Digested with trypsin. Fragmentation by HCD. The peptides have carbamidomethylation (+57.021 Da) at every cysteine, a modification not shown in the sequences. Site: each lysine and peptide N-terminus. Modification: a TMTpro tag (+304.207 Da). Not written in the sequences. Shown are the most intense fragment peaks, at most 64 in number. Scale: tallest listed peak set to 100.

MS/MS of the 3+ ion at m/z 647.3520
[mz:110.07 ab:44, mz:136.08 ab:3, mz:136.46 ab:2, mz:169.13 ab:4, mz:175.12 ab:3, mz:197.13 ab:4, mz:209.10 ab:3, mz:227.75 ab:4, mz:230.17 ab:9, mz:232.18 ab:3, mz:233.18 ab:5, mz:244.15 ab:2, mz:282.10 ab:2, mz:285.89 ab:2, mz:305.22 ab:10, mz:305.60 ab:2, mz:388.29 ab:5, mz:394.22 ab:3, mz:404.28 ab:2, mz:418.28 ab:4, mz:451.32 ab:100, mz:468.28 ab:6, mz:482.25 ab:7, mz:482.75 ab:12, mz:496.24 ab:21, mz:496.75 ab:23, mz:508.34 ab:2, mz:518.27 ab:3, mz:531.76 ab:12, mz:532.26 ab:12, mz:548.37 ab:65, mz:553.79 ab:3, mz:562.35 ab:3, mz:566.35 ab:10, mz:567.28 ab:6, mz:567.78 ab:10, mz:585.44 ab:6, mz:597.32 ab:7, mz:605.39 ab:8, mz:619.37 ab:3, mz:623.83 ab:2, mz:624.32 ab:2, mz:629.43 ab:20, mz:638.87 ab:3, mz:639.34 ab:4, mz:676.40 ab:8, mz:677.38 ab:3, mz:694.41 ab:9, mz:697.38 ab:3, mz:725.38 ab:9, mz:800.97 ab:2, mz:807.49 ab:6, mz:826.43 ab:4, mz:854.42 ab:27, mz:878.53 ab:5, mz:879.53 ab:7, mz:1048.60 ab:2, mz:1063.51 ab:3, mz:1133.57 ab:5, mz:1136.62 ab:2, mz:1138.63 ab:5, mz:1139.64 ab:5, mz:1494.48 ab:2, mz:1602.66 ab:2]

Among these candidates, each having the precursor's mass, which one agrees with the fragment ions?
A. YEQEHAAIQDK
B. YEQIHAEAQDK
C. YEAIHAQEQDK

Option A: YEQEHAAIQDK.

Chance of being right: 0.99
Annotation:
451.32 y1+ +K
566.35 y2+ +D
694.41 y3+ +Q
807.49 y4+ +I
878.53 y5+ +A
468.28 b1+ +Y
597.32 b2+ +E
725.38 b3+ +Q
854.42 b4+ +E
496.24 b5++ +H
531.76 b6++ +A
567.28 b7++ +A
623.83 b8++ +I
676.40 y3-H2O+
677.38 y3-NH3+
697.38 a3+
826.43 a4+
209.10 internal HA
110.07 Imm-H
136.08 Imm-Y
305.22 whole tag
496.75 b5++ M+1
532.26 b6++ M+1